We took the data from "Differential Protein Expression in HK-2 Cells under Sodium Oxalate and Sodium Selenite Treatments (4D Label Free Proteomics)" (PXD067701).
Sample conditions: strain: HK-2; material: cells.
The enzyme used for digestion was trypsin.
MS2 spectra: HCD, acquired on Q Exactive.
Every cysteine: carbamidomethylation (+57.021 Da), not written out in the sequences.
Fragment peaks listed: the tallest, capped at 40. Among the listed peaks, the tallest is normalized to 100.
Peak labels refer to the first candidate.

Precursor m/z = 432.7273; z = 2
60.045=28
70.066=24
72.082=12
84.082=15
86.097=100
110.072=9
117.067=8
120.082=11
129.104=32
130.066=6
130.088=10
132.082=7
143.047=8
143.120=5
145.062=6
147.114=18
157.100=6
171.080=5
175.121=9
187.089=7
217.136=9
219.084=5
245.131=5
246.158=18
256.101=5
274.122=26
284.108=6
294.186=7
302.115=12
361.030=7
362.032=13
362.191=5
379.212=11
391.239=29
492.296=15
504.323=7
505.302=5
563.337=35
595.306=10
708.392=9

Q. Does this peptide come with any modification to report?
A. No, none to report.

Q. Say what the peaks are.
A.
- 175.121: y1 +R
- 379.212: y3 +FG
- 492.296: y4 +I
- 563.337: y5 +A
- 302.115: b2 +DW
- 362.191: y3-NH3
- 284.108: b2-H2O
- 274.122: a2
- 86.097: Imm-L/I
- 120.082: Imm-F

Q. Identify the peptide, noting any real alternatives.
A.
1. DWAIFGR (confidence 0.95)

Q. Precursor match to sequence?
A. Error +12.8 ppm vs. calculated m/z 432.7218.

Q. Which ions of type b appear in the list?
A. b2.

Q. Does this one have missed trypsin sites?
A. No.

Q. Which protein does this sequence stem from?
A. Supervillin (SVIL, O95425), residues 1659 to 1665.